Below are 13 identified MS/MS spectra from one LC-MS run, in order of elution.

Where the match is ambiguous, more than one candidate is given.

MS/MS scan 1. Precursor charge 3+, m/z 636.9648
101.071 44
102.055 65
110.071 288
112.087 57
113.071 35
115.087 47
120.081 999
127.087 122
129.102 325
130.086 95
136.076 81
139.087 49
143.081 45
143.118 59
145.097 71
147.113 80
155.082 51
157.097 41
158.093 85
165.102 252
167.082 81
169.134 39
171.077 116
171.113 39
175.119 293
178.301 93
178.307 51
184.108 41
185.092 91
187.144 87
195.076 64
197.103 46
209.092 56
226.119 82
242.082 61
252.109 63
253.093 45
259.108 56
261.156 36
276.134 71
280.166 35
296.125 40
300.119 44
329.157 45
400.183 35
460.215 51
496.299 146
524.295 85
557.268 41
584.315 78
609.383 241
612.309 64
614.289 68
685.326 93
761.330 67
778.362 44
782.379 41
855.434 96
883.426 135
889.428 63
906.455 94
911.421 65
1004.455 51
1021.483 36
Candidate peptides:
#1 FQM[Oxidation]TLNHDFRNNNNK, 90%
Molecular formula: C80H121N27O26S; Precursor mass error: +1.5 ppm
Peak identities:
101.071 44 imm(Q)
102.055 65 none
110.071 288 imm(H)
112.087 57 imm(R-NH3)
113.071 35 none
115.087 47 none
120.081 999 imm(F)
127.087 122 none
129.102 325 y1-H2O
130.086 95 y1-NH3
136.076 81 none
139.087 49 none
143.081 45 none
143.118 59 none
145.097 71 none
147.113 80 y1
155.082 51 none
157.097 41 none
158.093 85 none
165.102 252 none
167.082 81 none
169.134 39 none
171.077 116 none
171.113 39 none
175.119 293 none
178.301 93 none
178.307 51 none
184.108 41 none
185.092 91 none
187.144 87 none
195.076 64 none
197.103 46 none
209.092 56 none
226.119 82 none
242.082 61 none
252.109 63 none
253.093 45 none
259.108 56 b2-NH3
261.156 36 y2
276.134 71 b2
280.166 35 none
296.125 40 none
300.119 44 none
329.157 45 none
400.183 35 none
460.215 51 none
496.299 146 none
524.295 85 none
557.268 41 none
584.315 78 none
609.383 241 none
612.309 64 none
614.289 68 none
685.326 93 none
761.330 67 none
778.362 44 none
782.379 41 none
855.434 96 none
883.426 135 none
889.428 63 y7-NH3
906.455 94 y7
911.421 65 none
1004.455 51 y8-NH3
1021.483 36 y8

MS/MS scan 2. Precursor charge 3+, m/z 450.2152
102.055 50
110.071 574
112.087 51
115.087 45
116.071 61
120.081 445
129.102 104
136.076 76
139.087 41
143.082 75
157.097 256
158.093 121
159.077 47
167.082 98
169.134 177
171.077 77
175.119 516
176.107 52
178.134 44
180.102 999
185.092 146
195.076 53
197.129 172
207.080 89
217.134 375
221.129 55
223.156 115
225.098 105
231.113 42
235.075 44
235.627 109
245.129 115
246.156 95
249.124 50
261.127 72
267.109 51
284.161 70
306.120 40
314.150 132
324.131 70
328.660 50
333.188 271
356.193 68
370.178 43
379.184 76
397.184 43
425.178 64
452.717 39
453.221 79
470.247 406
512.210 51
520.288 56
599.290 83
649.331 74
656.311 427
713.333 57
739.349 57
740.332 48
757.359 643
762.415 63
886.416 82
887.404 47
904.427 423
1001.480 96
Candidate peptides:
#1 LM[Oxidation]SPFTGEHSAR, 99%
Molecular formula: C57H89N17O19S; Precursor mass error: -0.3 ppm
Peak identities:
102.055 50 imm(E)
110.071 574 imm(H)
112.087 51 imm(R-NH3)
115.087 45 none
116.071 61 none
120.081 445 imm(F)
129.102 104 none
136.076 76 none
139.087 41 none
143.082 75 none
157.097 256 SP-CO internal
158.093 121 y1-NH3
159.077 47 TG internal
167.082 98 SP-H2O internal
169.134 177 none
171.077 77 none
175.119 516 y1
176.107 52 none
178.134 44 none
180.102 999 none
185.092 146 SP internal
195.076 53 none
197.129 172 b2-CH4SO
207.080 89 M[Oxidation]S-CO internal
217.134 375 PF-CO internal
221.129 55 FT-CO internal
223.156 115 none
225.098 105 HS internal
231.113 42 FT-H2O internal
235.075 44 M[Oxidation]S internal
235.627 109 y4++
245.129 115 PF internal
246.156 95 y2
249.124 50 FT internal
261.127 72 b2
267.109 51 EH internal
284.161 70 b3-CH4SO
306.120 40 GEH-H2O internal
314.150 132 none
324.131 70 GEH internal
328.660 50 y6++
333.188 271 y3
356.193 68 none
370.178 43 y7-H2O++
379.184 76 y7++
397.184 43 none
425.178 64 TGEH internal
452.717 39 y8++
453.221 79 y4-NH3
470.247 406 y4
512.210 51 none
520.288 56 none
599.290 83 y5
649.331 74 none
656.311 427 y6
713.333 57 none
739.349 57 y7-H2O
740.332 48 y7-NH3
757.359 643 y7
762.415 63 none
886.416 82 y8-H2O
887.404 47 y8-NH3
904.427 423 y8
1001.480 96 y9

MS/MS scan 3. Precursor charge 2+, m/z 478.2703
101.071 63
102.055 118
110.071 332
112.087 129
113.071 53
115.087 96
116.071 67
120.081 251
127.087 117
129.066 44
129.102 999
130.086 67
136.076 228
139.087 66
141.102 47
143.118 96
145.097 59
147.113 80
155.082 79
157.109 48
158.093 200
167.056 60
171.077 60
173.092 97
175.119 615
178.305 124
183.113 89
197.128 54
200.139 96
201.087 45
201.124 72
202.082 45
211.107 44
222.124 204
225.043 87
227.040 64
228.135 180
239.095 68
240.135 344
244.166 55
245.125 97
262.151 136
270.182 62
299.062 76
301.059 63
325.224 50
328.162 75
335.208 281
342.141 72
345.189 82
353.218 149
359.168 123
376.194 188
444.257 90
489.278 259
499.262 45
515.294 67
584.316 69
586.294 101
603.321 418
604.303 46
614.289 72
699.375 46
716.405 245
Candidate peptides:
#1 [Gln->pyro-Glu]-QKLNLNSR, 99%
Molecular formula: C40H70N14O13; Precursor mass error: +1.4 ppm; Organism: Scylla paramamosain
Peak identities:
101.071 63 imm(Q)
102.055 118 none
110.071 332 none
112.087 129 imm(R-NH3)
113.071 53 none
115.087 96 none
116.071 67 none
120.081 251 none
127.087 117 none
129.066 44 none
129.102 999 none
130.086 67 none
136.076 228 none
139.087 66 none
141.102 47 none
143.118 96 none
145.097 59 none
147.113 80 none
155.082 79 none
157.109 48 y1-H2O
158.093 200 y1-NH3
167.056 60 none
171.077 60 none
173.092 97 none
175.119 615 y1
178.305 124 none
183.113 89 none
197.128 54 none
200.139 96 LN-CO internal
201.087 45 none
201.124 72 none
202.082 45 NS internal
211.107 44 none
222.124 204 b2-H2O
225.043 87 none
227.040 64 none
228.135 180 LN internal
239.095 68 none
240.135 344 b2
244.166 55 none
245.125 97 y2-NH3
262.151 136 y2
270.182 62 none
299.062 76 none
301.059 63 none
325.224 50 a3
328.162 75 none
335.208 281 b3-H2O
342.141 72 none
345.189 82 none
353.218 149 b3
359.168 123 y3-NH3
376.194 188 y3
444.257 90 none
489.278 259 y4
499.262 45 none
515.294 67 none
584.316 69 none
586.294 101 y5-NH3
603.321 418 y5
604.303 46 none
614.289 72 none
699.375 46 y6-NH3
716.405 245 y6

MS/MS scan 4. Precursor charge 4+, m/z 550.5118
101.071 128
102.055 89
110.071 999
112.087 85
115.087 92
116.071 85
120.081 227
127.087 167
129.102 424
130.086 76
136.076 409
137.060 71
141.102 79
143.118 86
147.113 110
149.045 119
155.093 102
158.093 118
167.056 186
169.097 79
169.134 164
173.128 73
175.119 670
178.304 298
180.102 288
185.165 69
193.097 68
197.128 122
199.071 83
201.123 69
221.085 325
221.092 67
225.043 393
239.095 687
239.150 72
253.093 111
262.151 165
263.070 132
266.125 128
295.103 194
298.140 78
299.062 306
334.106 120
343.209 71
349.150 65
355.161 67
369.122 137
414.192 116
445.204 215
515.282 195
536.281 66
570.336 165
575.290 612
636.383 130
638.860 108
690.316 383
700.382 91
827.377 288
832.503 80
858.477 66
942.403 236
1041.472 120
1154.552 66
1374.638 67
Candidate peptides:
#1 IM[Oxidation]DAIHQGYLVDHDGNQTR, 90%
Molecular formula: C92H143N29O32S; Precursor mass error: +0.3 ppm; Organism: Scylla paramamosain
Peak identities:
101.071 128 imm(Q)
102.055 89 none
110.071 999 imm(H)
112.087 85 imm(R-NH3)
115.087 92 none
116.071 85 none
120.081 227 none
127.087 167 none
129.102 424 none
130.086 76 none
136.076 409 imm(Y)
137.060 71 none
141.102 79 none
143.118 86 none
147.113 110 none
149.045 119 none
155.093 102 none
158.093 118 y1-NH3
167.056 186 none
169.097 79 none
169.134 164 none
173.128 73 none
175.119 670 y1
178.304 298 none
180.102 288 none
185.165 69 none
193.097 68 none
197.128 122 b2-CH4SO
199.071 83 none
201.123 69 none
221.085 325 none
221.092 67 none
225.043 393 none
239.095 687 none
239.150 72 none
253.093 111 none
262.151 165 none
263.070 132 none
266.125 128 none
295.103 194 none
298.140 78 none
299.062 306 none
334.106 120 M[Oxidation]DA internal
343.209 71 none
349.150 65 QGY internal
355.161 67 none
369.122 137 none
414.192 116 y7++
445.204 215 none
515.282 195 none
536.281 66 none
570.336 165 none
575.290 612 y5
636.383 130 none
638.860 108 none
690.316 383 y6
700.382 91 none
827.377 288 y7
832.503 80 none
858.477 66 none
942.403 236 y8
1041.472 120 y9
1154.552 66 y10
1374.638 67 y12

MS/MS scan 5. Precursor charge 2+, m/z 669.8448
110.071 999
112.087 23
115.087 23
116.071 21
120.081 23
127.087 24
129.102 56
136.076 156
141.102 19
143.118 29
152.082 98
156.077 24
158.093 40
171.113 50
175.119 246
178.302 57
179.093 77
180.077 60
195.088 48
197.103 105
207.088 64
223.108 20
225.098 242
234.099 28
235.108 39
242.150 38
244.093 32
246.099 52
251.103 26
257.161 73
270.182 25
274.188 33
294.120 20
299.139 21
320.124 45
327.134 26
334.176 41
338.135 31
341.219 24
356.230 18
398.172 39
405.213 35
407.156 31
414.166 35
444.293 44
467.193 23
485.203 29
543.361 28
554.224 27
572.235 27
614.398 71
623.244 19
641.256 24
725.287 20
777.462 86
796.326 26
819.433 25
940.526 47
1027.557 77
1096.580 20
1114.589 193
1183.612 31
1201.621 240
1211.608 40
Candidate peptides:
#1 HSSSYYAVAVVR, 99%
Molecular formula: C60H91N17O18; Precursor mass error: +1.7 ppm; Organism: Scylla paramamosain
Peak identities:
110.071 999 imm(H)
112.087 23 imm(R-NH3)
115.087 23 none
116.071 21 none
120.081 23 none
127.087 24 none
129.102 56 none
136.076 156 imm(Y)
141.102 19 none
143.118 29 AV-CO internal
152.082 98 none
156.077 24 none
158.093 40 y1-NH3
171.113 50 AV internal
175.119 246 y1
178.302 57 none
179.093 77 none
180.077 60 none
195.088 48 none
197.103 105 a2
207.088 64 b2-H2O
223.108 20 SY-CO internal
225.098 242 b2
234.099 28 none
235.108 39 YA internal
242.150 38 AVA internal
244.093 32 none
246.099 52 none
251.103 26 SY internal
257.161 73 y2-NH3
270.182 25 VAV internal
274.188 33 y2
294.120 20 b3-H2O
299.139 21 YY-CO internal
320.124 45 SSY-H2O internal
327.134 26 YY internal
334.176 41 YAV internal
338.135 31 SSY internal
341.219 24 AVAV internal
356.230 18 y3-NH3
398.172 39 YYA internal
405.213 35 YAVA internal
407.156 31 none
414.166 35 SYY internal
444.293 44 y4
467.193 23 none
485.203 29 SYYA internal
543.361 28 y5
554.224 27 none
572.235 27 none
614.398 71 y6
623.244 19 none
641.256 24 none
725.287 20 b6
777.462 86 y7
796.326 26 b7
819.433 25 none
940.526 47 y8
1027.557 77 y9
1096.580 20 y10-H2O
1114.589 193 y10
1183.612 31 y11-H2O
1201.621 240 y11
1211.608 40 none

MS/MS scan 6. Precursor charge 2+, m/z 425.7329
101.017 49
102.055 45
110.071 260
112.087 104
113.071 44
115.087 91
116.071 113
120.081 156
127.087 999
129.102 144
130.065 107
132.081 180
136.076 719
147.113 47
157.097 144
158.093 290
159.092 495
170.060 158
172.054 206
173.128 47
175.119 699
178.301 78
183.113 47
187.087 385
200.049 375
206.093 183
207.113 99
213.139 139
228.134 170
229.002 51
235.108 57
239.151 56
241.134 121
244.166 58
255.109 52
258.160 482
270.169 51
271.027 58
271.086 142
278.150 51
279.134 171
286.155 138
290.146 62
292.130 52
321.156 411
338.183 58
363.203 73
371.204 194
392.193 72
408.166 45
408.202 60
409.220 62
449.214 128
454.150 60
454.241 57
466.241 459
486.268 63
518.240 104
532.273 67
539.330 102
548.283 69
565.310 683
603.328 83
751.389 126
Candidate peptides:
#1 VWVGAYR, 99%
Molecular formula: C41H59N11O9; Precursor mass error: +1.8 ppm; Organism: Scylla paramamosain
Peak identities:
101.017 49 none
102.055 45 none
110.071 260 none
112.087 104 imm(R-NH3)
113.071 44 none
115.087 91 none
116.071 113 none
120.081 156 none
127.087 999 none
129.102 144 VG-CO internal
130.065 107 none
132.081 180 none
136.076 719 imm(Y)
147.113 47 none
157.097 144 VG internal
158.093 290 y1-NH3
159.092 495 imm(W)
170.060 158 none
172.054 206 none
173.128 47 none
175.119 699 y1
178.301 78 none
183.113 47 none
187.087 385 none
200.049 375 none
206.093 183 none
207.113 99 AY-CO internal
213.139 139 none
228.134 170 VGA internal
229.002 51 none
235.108 57 AY internal
239.151 56 none
241.134 121 none
244.166 58 none
255.109 52 none
258.160 482 a2
270.169 51 none
271.027 58 none
271.086 142 none
278.150 51 none
279.134 171 none
286.155 138 b2
290.146 62 none
292.130 52 GAY internal
321.156 411 y2-NH3
338.183 58 y2
363.203 73 none
371.204 194 none
392.193 72 y3-NH3
408.166 45 none
408.202 60 none
409.220 62 y3
449.214 128 y4-NH3
454.150 60 none
454.241 57 none
466.241 459 y4
486.268 63 none
518.240 104 none
532.273 67 none
539.330 102 none
548.283 69 y5-NH3
565.310 683 y5
603.328 83 none
751.389 126 y6

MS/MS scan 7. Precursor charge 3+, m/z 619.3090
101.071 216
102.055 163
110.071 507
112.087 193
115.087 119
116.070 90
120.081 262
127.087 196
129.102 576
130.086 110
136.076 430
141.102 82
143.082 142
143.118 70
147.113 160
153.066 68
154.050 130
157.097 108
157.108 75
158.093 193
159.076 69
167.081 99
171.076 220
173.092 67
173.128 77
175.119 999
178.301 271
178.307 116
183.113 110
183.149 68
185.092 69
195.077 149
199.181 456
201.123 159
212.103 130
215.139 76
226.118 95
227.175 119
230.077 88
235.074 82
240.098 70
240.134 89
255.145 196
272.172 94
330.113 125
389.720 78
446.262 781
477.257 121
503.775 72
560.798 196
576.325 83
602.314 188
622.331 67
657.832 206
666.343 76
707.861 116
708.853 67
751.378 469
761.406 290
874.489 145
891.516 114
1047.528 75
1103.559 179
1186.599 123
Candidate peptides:
#1 IISM[Oxidation]QM[Oxidation]GGDLGQVYRR, 90%
Molecular formula: C77H130N24O25S2; Precursor mass error: -1.5 ppm
Peak identities:
101.071 216 imm(Q)
102.055 163 none
110.071 507 none
112.087 193 imm(R-NH3)
115.087 119 none
116.070 90 none
120.081 262 none
127.087 196 none
129.102 576 none
130.086 110 none
136.076 430 imm(Y)
141.102 82 none
143.082 142 none
143.118 70 none
147.113 160 none
153.066 68 none
154.050 130 none
157.097 108 none
157.108 75 y1-H2O
158.093 193 y1-NH3
159.076 69 none
167.081 99 none
171.076 220 none
173.092 67 none
173.128 77 none
175.119 999 y1
178.301 271 none
178.307 116 none
183.113 110 none
183.149 68 none
185.092 69 none
195.077 149 none
199.181 456 a2
201.123 159 none
212.103 130 none
215.139 76 none
226.118 95 none
227.175 119 b2
230.077 88 GGD internal
235.074 82 none
240.098 70 none
240.134 89 none
255.145 196 none
272.172 94 none
330.113 125 none
389.720 78 y6++
446.262 781 y7++
477.257 121 y3-NH3
503.775 72 y8++
560.798 196 y10++
576.325 83 y4-NH3
602.314 188 none
622.331 67 none
657.832 206 none
666.343 76 none
707.861 116 none
708.853 67 none
751.378 469 none
761.406 290 y6-NH3
874.489 145 y7-NH3
891.516 114 y7
1047.528 75 none
1103.559 179 y10-NH3
1186.599 123 none

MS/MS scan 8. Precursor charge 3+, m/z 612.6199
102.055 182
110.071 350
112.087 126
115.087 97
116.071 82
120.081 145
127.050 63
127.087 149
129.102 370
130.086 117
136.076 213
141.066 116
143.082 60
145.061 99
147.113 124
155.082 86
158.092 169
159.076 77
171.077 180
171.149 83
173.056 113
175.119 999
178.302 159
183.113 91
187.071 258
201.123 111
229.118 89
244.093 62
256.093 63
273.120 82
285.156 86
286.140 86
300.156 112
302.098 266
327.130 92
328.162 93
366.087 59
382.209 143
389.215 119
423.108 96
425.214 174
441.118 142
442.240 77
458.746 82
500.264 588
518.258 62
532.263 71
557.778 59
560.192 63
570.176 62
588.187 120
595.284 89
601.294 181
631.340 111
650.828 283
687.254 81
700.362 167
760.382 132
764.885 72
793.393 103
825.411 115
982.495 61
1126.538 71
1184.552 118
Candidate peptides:
#1 ADGEVVSDM[Oxidation]RELEVDR, 99%
Molecular formula: C73H122N22O31S; Precursor mass error: +0.6 ppm; Organism: Scylla paramamosain
Peak identities:
102.055 182 imm(E)
110.071 350 none
112.087 126 imm(R-NH3)
115.087 97 none
116.071 82 none
120.081 145 none
127.050 63 none
127.087 149 none
129.102 370 none
130.086 117 none
136.076 213 none
141.066 116 none
143.082 60 none
145.061 99 none
147.113 124 none
155.082 86 none
158.092 169 y1-NH3
159.076 77 a2
171.077 180 none
171.149 83 none
173.056 113 none
175.119 999 y1
178.302 159 none
183.113 91 none
187.071 258 b2
201.123 111 none
229.118 89 none
244.093 62 b3
256.093 63 none
273.120 82 y2-NH3
285.156 86 none
286.140 86 GEV internal
300.156 112 none
302.098 266 DGE internal
327.130 92 none
328.162 93 none
366.087 59 none
382.209 143 none
389.215 119 y3
423.108 96 none
425.214 174 none
441.118 142 none
442.240 77 none
458.746 82 y7++
500.264 588 y8-CH4SO++
518.258 62 y4
532.263 71 y8++
557.778 59 none
560.192 63 none
570.176 62 none
588.187 120 none
595.284 89 none
601.294 181 none
631.340 111 y5
650.828 283 none
687.254 81 none
700.362 167 none
760.382 132 y6
764.885 72 none
793.393 103 none
825.411 115 none
982.495 61 none
1126.538 71 none
1184.552 118 none

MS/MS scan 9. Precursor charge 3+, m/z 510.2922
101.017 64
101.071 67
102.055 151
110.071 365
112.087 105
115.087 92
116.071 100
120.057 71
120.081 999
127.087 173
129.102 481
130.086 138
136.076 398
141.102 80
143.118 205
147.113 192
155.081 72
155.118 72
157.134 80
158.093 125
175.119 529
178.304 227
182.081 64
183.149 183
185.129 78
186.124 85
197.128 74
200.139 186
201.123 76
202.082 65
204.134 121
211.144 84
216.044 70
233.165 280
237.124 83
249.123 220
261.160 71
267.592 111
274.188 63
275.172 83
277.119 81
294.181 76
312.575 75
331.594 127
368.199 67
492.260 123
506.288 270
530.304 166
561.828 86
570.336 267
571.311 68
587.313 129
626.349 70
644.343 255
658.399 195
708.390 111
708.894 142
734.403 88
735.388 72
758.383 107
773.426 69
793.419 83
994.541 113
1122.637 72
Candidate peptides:
#1 IFEPLRDNRLAGK, 99%
Molecular formula: C68H113N21O19; Precursor mass error: +1.7 ppm
Peak identities:
101.017 64 none
101.071 67 none
102.055 151 imm(E)
110.071 365 none
112.087 105 imm(R-NH3)
115.087 92 none
116.071 100 none
120.057 71 none
120.081 999 imm(F)
127.087 173 none
129.102 481 y1-H2O
130.086 138 y1-NH3
136.076 398 none
141.102 80 none
143.118 205 none
147.113 192 y1
155.081 72 none
155.118 72 none
157.134 80 none
158.093 125 none
175.119 529 none
178.304 227 none
182.081 64 none
183.149 183 none
185.129 78 none
186.124 85 y2-H2O
197.128 74 none
200.139 186 none
201.123 76 none
202.082 65 none
204.134 121 y2
211.144 84 none
216.044 70 none
233.165 280 a2
237.124 83 none
249.123 220 none
261.160 71 b2
267.592 111 none
274.188 63 none
275.172 83 y3
277.119 81 none
294.181 76 none
312.575 75 none
331.594 127 none
368.199 67 none
492.260 123 none
506.288 270 none
530.304 166 none
561.828 86 y10-NH3++
570.336 267 y10++
571.311 68 b9++
587.313 129 none
626.349 70 y11-NH3++
644.343 255 none
658.399 195 y6
708.390 111 y12++
708.894 142 y12++ iso1
734.403 88 none
735.388 72 none
758.383 107 none
773.426 69 y7
793.419 83 none
994.541 113 none
1122.637 72 y10-NH3

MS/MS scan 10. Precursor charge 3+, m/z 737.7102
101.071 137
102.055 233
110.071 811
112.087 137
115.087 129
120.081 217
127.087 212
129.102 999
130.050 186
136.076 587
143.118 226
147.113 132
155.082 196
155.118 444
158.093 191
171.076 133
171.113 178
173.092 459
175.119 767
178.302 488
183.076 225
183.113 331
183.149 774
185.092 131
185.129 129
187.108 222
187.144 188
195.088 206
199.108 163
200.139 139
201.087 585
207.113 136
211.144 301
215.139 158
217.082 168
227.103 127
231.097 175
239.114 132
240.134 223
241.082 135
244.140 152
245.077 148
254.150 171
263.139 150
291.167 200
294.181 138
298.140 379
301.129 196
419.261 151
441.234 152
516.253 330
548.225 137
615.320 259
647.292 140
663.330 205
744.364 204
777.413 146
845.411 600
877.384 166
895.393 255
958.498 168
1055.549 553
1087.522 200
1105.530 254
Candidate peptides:
#1 KYDVAVTLASTEGNVDEKGSK, 90%
Molecular formula: C94H155N25O36; Precursor mass error: +1.0 ppm
Peak identities:
101.071 137 none
102.055 233 imm(E)
110.071 811 none
112.087 137 none
115.087 129 none
120.081 217 none
127.087 212 none
129.102 999 y1-H2O
130.050 186 none
136.076 587 imm(Y)
143.118 226 none
147.113 132 y1
155.082 196 none
155.118 444 none
158.093 191 none
171.076 133 none
171.113 178 none
173.092 459 none
175.119 767 none
178.302 488 none
183.076 225 none
183.113 331 none
183.149 774 none
185.092 131 none
185.129 129 none
187.108 222 none
187.144 188 none
195.088 206 none
199.108 163 none
200.139 139 none
201.087 585 none
207.113 136 none
211.144 301 none
215.139 158 none
217.082 168 none
227.103 127 none
231.097 175 none
239.114 132 none
240.134 223 none
241.082 135 none
244.140 152 none
245.077 148 none
254.150 171 none
263.139 150 none
291.167 200 y3
294.181 138 none
298.140 379 none
301.129 196 none
419.261 151 y4
441.234 152 none
516.253 330 none
548.225 137 none
615.320 259 none
647.292 140 none
663.330 205 y6
744.364 204 none
777.413 146 b7
845.411 600 none
877.384 166 none
895.393 255 none
958.498 168 none
1055.549 553 none
1087.522 200 none
1105.530 254 none

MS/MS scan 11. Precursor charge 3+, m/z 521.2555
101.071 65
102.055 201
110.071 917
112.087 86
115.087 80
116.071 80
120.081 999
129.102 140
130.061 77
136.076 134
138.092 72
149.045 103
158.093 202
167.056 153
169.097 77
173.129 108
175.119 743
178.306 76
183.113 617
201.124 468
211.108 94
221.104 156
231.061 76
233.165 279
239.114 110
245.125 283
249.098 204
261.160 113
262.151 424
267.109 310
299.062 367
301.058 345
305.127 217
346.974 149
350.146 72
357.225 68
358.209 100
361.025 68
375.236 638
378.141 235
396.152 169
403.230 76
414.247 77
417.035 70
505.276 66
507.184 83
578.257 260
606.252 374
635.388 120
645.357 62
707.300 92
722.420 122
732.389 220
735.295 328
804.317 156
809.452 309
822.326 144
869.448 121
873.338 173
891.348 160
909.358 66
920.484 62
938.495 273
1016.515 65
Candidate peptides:
#1 EVEEHESSLFLSR, 99%
Molecular formula: C67H104N18O25; Precursor mass error: +1.7 ppm; Organism: Scylla paramamosain
Peak identities:
101.071 65 none
102.055 201 a1
110.071 917 imm(H)
112.087 86 imm(R-NH3)
115.087 80 none
116.071 80 none
120.081 999 imm(F)
129.102 140 none
130.061 77 none
136.076 134 none
138.092 72 none
149.045 103 none
158.093 202 y1-NH3
167.056 153 none
169.097 77 none
173.129 108 none
175.119 743 y1
178.306 76 none
183.113 617 none
201.124 468 a2
211.108 94 b2-H2O
221.104 156 none
231.061 76 none
233.165 279 LF-CO internal
239.114 110 EH-CO internal
245.125 283 y2-NH3
249.098 204 EH-H2O internal
261.160 113 LF internal
262.151 424 y2
267.109 310 EH internal
299.062 367 none
301.058 345 none
305.127 217 none
346.974 149 none
350.146 72 none
357.225 68 y3-H2O
358.209 100 y3-NH3
361.025 68 none
375.236 638 y3
378.141 235 EEH-H2O internal
396.152 169 EEH internal
403.230 76 none
414.247 77 none
417.035 70 none
505.276 66 y4-NH3
507.184 83 none
578.257 260 none
606.252 374 b5-H2O
635.388 120 y5
645.357 62 none
707.300 92 none
722.420 122 y6
732.389 220 none
735.295 328 b6-H2O
804.317 156 none
809.452 309 y7
822.326 144 b7-H2O
869.448 121 none
873.338 173 none
891.348 160 none
909.358 66 b8-H2O
920.484 62 y8-H2O
938.495 273 y8
1016.515 65 none

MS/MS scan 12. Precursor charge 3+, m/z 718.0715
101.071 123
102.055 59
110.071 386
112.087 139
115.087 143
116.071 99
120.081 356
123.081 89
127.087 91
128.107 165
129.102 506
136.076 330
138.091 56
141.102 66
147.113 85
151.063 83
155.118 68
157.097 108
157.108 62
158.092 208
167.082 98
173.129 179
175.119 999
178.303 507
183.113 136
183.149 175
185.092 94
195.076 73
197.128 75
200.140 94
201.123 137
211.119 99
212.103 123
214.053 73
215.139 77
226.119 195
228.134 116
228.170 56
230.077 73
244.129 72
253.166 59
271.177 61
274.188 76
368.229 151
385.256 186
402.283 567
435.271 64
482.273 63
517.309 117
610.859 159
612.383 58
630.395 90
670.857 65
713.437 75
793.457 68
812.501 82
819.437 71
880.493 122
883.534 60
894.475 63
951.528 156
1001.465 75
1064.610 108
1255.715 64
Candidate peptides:
#1 INDLRERPQFAVTLNPIR, 90%
Molecular formula: C95H158N30O27; Precursor mass error: +0.7 ppm; Organism: Scylla paramamosain
Peak identities:
101.071 123 imm(Q)
102.055 59 imm(E)
110.071 386 none
112.087 139 imm(R-NH3)
115.087 143 none
116.071 99 none
120.081 356 imm(F)
123.081 89 none
127.087 91 none
128.107 165 none
129.102 506 none
136.076 330 none
138.091 56 none
141.102 66 none
147.113 85 none
151.063 83 none
155.118 68 none
157.097 108 none
157.108 62 y1-H2O
158.092 208 y1-NH3
167.082 98 none
173.129 179 none
175.119 999 y1
178.303 507 none
183.113 136 none
183.149 175 none
185.092 94 none
195.076 73 none
197.128 75 none
200.140 94 a2
201.123 137 none
211.119 99 none
212.103 123 none
214.053 73 none
215.139 77 none
226.119 195 none
228.134 116 b2
228.170 56 none
230.077 73 none
244.129 72 none
253.166 59 none
271.177 61 y2-NH3
274.188 76 none
368.229 151 y3-NH3
385.256 186 y3
402.283 567 none
435.271 64 none
482.273 63 y4-NH3
517.309 117 none
610.859 159 none
612.383 58 y5
630.395 90 none
670.857 65 b11++
713.437 75 y6
793.457 68 none
812.501 82 y7
819.437 71 none
880.493 122 none
883.534 60 y8
894.475 63 none
951.528 156 none
1001.465 75 none
1064.610 108 none
1255.715 64 y11

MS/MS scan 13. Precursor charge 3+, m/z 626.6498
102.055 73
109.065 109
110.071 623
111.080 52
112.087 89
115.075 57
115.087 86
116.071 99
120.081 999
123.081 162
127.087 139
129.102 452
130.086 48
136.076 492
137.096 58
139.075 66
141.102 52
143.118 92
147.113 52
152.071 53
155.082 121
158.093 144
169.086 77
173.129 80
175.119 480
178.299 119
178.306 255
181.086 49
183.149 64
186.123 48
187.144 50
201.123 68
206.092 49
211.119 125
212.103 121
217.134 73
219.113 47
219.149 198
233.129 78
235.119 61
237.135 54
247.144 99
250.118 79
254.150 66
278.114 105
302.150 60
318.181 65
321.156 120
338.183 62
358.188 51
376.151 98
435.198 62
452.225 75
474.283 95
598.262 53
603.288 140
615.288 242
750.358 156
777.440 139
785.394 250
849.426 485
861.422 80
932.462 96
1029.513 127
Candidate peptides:
#1 VFARPYDPFGIYNYR, 99%
Molecular formula: C91H124N22O22; Precursor mass error: +0.8 ppm; Organism: Scylla paramamosain
Peak identities:
102.055 73 none
109.065 109 none
110.071 623 none
111.080 52 none
112.087 89 imm(R-NH3)
115.075 57 none
115.087 86 none
116.071 99 none
120.081 999 imm(F)
123.081 162 none
127.087 139 none
129.102 452 none
130.086 48 none
136.076 492 imm(Y)
137.096 58 none
139.075 66 none
141.102 52 none
143.118 92 none
147.113 52 none
152.071 53 none
155.082 121 none
158.093 144 y1-NH3
169.086 77 none
173.129 80 none
175.119 480 y1
178.299 119 none
178.306 255 none
181.086 49 none
183.149 64 none
186.123 48 none
187.144 50 none
201.123 68 none
206.092 49 none
211.119 125 none
212.103 121 none
217.134 73 none
219.113 47 FA internal
219.149 198 a2
233.129 78 none
235.119 61 none
237.135 54 none
247.144 99 b2
250.118 79 YN-CO internal
254.150 66 none
278.114 105 YN internal
302.150 60 PFG internal
318.181 65 b3
321.156 120 y2-NH3
338.183 62 y2
358.188 51 none
376.151 98 PYD internal
435.198 62 y3-NH3
452.225 75 y3
474.283 95 b4
598.262 53 y4-NH3
603.288 140 none
615.288 242 y4
750.358 156 none
777.440 139 none
785.394 250 y6
849.426 485 b7
861.422 80 none
932.462 96 y7
1029.513 127 y8

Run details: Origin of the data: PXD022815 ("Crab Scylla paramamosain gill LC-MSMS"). The sample material stems from Scylla paramamosain. Digestion was done with trypsin. Data were collected with HCD fragmentation on Orbitrap Fusion Lumos.